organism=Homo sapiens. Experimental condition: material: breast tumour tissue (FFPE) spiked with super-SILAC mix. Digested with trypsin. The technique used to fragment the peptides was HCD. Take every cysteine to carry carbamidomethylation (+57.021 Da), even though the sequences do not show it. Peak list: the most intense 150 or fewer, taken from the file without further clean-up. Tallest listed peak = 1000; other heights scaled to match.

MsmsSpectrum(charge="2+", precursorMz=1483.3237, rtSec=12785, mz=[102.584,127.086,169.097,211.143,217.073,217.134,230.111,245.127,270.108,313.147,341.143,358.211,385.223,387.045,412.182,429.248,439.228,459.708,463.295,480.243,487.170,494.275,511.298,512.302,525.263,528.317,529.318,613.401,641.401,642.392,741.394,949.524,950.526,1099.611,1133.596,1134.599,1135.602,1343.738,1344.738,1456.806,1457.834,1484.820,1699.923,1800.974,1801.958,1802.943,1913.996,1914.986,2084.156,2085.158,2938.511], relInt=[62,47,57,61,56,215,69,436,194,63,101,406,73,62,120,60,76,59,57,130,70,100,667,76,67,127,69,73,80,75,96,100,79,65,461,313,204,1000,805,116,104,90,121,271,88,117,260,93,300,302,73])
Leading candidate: GPDAAPFLLGLLTNELPLPSPAAAGAPPAAR (prob. 90%)
Modified residues: none
Chemical formula: C136H217N35O39
Monoisotopic mass: 2964.6073 Da
Precursor mass error: +8.6 ppm
Cleavages seen: 11 of 30
Protein match: Iron-sulfur cluster assembly factor IBA57, mitochondrial (IBA57, Q5T440)
Taxon: Homo sapiens
Measured neutral mass: 2964.633 Da
Residues the ladder does not order: G1-D3, P6-L9, G10-L12, N14-E15, P17-L18, P19-S20, P21-A26, P27-R31
Assigned peaks: {"127.09": "a2+", "169.10": "int(AP)", "211.14": "int(LP)", "217.13": "int(PF-CO)", "245.13": "int(PF)", "270.11": "b3+", "313.15": "a4+", "341.14": "b4+", "358.21": "int(PFL)", "412.18": "b5+", "429.25": "int(APFL)", "439.23": "int(PAAAGA)", "494.28": "y5-NH3+", "511.30": "y5+", "512.30": "y5+ 13C", "528.32": "int(PFLLG)", "529.32": "int(PFLLG) 13C", "641.40": "int(PFLLGL)", "949.52": "y11+", "950.53": "y11+ 13C", "1133.60": "y13+", "1134.60": "y13+ 13C", "1135.60": "y13+ 13C2", "1343.74": "y15+", "1344.74": "y15+ 13C", "1456.81": "y16+", "1699.92": "y18+", "1800.97": "y19+", "2084.16": "y22+", "2085.16": "y22+ 13C"}